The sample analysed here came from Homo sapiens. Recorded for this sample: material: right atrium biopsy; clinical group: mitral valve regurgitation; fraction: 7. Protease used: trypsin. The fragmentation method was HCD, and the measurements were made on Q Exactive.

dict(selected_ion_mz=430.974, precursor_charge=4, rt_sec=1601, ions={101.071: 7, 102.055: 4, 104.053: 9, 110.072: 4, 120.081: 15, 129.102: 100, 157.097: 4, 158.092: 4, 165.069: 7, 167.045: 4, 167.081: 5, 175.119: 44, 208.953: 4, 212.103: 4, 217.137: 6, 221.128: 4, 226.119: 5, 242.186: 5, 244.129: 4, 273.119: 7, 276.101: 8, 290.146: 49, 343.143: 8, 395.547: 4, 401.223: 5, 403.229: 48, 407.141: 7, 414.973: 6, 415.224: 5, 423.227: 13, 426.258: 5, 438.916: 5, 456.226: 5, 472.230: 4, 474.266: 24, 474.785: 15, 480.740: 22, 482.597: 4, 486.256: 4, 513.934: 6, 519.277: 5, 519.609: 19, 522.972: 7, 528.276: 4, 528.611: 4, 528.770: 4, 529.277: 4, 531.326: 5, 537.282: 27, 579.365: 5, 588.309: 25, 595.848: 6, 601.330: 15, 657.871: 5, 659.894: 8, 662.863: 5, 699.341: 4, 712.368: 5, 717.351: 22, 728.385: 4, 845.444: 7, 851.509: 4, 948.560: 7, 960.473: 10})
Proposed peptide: M[Oxidation]QMLKLDKENAIDR
Confidence in the match: 45%
Not ruled out: M[Oxidation]QMLKLDKENALDR - 45%
Annotated peaks for the leading candidate: Imm-Q = 101.071, Imm-E = 102.055, Imm-M = 104.053, y1-NH3 = 158.092, y1 = 175.119, b2-CH4SO = 212.103, int LK = 242.186, int DK = 244.129, y2-NH3 = 273.119, b2 = 276.101, y2 = 290.146, b3-CH4SO = 343.143, y10³⁺ = 401.223, y3 = 403.229, b3 = 407.141, p-CH4SO⁴⁺ = 414.973, p-CH4SO⁴⁺ isotope = 415.224, y7²⁺ = 423.227, y11³⁺ = 438.916, b4-CH4SO = 456.226, y8-NH3²⁺ = 472.230, y4 = 474.266, y8²⁺ = 480.740, y12³⁺ = 482.597, int LDKE = 486.256, y9-H2O²⁺ = 528.276, y9-NH3²⁺ = 528.770, y9-NH3²⁺ isotope = 529.277, y9²⁺ = 537.282, y5 = 588.309, y10²⁺ = 601.330, y11²⁺ = 657.871, y6-H2O = 699.341, y6 = 717.351, y7 = 845.444, y8 = 960.473